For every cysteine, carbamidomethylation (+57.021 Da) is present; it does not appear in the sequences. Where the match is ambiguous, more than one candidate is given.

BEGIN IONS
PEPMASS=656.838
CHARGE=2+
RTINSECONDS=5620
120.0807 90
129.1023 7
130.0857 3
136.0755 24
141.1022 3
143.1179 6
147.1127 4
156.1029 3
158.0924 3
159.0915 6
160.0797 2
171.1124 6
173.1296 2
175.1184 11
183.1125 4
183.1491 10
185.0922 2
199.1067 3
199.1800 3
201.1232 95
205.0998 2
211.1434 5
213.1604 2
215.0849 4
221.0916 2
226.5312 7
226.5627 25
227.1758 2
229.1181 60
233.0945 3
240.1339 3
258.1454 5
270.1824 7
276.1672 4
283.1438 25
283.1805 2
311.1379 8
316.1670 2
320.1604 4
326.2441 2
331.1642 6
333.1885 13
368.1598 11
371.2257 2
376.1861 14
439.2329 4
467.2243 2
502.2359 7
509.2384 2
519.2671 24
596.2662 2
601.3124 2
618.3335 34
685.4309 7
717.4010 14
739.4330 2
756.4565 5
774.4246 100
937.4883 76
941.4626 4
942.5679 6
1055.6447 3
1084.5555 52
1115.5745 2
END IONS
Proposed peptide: DIFYGVVWGTR (99%)
Elemental formula: C63H89N15O16
Backbone bonds with an ion: 9 of 10
Neutral mass: 1311.661 Da
Stretches of unproven order: D1-I2
Ion assignments: 175.1184 is y1 | 276.1672 is y2 | 333.1885 is y3 | 519.2671 is y4 | 618.3335 is y5 | 717.4010 is y6 | 774.4246 is y7 | 937.4883 is y8 | 1084.5555 is y9 | 229.1181 is b2 | 376.1861 is b3 | 596.2662 is b5 | 158.0924 is y1-NH3 | 502.2359 is y4-NH3 | 601.3124 is y5-NH3 | 201.1232 is a2 | 221.0916 is int. YG | 283.1438 is int. FY-CO | 311.1379 is int. FY | 320.1604 is int. YGV | 368.1598 is int. FYG | 120.0807 is Imm-F | 136.0755 is Imm-Y | 159.0915 is Imm-W

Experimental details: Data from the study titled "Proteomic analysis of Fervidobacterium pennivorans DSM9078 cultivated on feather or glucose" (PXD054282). Sample species: Fervidobacterium pennivorans DSM 9078. Proteolytic enzyme: trypsin. Acquisition was done on Orbitrap Exploris 480.